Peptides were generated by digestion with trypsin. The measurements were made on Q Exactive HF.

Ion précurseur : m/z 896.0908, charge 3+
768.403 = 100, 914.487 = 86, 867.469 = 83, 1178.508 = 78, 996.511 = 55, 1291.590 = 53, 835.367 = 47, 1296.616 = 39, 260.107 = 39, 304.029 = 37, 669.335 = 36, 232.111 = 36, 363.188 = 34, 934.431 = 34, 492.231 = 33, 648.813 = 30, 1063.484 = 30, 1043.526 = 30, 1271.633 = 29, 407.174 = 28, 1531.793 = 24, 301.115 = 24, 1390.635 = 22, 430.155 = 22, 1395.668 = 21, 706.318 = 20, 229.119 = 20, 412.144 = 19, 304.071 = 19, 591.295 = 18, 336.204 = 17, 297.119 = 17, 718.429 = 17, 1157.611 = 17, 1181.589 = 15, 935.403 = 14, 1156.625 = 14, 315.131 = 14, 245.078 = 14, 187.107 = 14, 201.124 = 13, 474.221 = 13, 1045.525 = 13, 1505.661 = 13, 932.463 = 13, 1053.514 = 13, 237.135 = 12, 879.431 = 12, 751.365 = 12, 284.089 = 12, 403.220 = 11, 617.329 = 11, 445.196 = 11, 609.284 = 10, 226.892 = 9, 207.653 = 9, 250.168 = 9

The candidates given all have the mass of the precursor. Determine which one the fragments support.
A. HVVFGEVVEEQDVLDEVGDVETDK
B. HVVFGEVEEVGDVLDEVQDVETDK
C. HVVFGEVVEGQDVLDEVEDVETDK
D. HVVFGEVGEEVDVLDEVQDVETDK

C
Matched b and y ion counts: 10 for A, 8 for B, 21 for C and 8 for D.

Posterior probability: 0.90
Peak labels: 363.188 (y3) | 492.231 (y4) | 591.295 (y5) | 706.318 (y6) | 835.367 (y7) | 934.431 (y8) | 1063.484 (y9) | 1178.508 (y10) | 1291.590 (y11) | 1390.635 (y12) | 1505.661 (y13) | 237.135 (b2) | 336.204 (b3) | 669.335 (b6) | 768.403 (b7) | 867.469 (b8) | 996.511 (b9) | 1181.589 (b11) | 1296.616 (b12) | 648.813 (b12^2) | 1395.668 (b13) | 474.221 (y4-H2O) | 201.124 (int EV-CO) | 229.119 (int EV) | 245.078 (int DE) | 297.119 (int EGQ-H2O) | 301.115 (int GQD) | 315.131 (int EGQ) | 430.155 (int EGQD)